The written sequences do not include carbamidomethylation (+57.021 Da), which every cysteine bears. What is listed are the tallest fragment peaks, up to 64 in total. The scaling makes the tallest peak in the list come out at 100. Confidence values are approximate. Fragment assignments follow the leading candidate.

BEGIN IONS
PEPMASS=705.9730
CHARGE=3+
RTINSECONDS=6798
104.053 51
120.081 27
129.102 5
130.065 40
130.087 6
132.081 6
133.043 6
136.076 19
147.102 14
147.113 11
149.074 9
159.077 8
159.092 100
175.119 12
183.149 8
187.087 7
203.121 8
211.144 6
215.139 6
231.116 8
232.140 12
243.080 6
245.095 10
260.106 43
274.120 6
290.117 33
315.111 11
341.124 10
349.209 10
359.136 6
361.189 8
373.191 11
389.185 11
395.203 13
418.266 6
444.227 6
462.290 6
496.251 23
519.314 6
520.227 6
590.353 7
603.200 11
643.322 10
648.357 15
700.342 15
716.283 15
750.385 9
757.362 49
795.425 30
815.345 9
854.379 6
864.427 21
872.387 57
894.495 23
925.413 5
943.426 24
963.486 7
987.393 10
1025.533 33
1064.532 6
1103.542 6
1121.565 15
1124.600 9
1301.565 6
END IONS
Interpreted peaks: {"120.08": "immonium F", "133.04": "immonium C(cam)", "136.08": "immonium Y", "159.09": "immonium W", "175.12": "y1", "232.14": "y2", "315.11": "b3", "359.14": "internal-GDW", "395.20": "y3", "496.25": "y4", "603.20": "b5", "643.32": "y5", "700.34": "y6", "716.28": "b6", "757.36": "y7", "815.35": "b7", "925.41": "y9-H2O", "943.43": "y9", "987.39": "b9", "1301.57": "y12"}
First choice: GPCCQLVGDWADGGFTYGR
Chance of being right: 99%
Alternative assignments: none
Modified residues: only the fixed ones
Molecular formula: C91H130N26O29S2
Monoisotopic mass: 2114.8938 Da
Organism: Chlamydomonas reinhardtii
Neutral mass: 2114.897 Da

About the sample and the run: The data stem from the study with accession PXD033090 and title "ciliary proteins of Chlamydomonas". The sample analysed here came from Chlamydomonas reinhardtii. Sample details: strain: 21gr (CC-1690, mt+); genotype: wild type; material: cilia. Protease for the digest: trypsin. Setup: Q Exactive HF, HCD.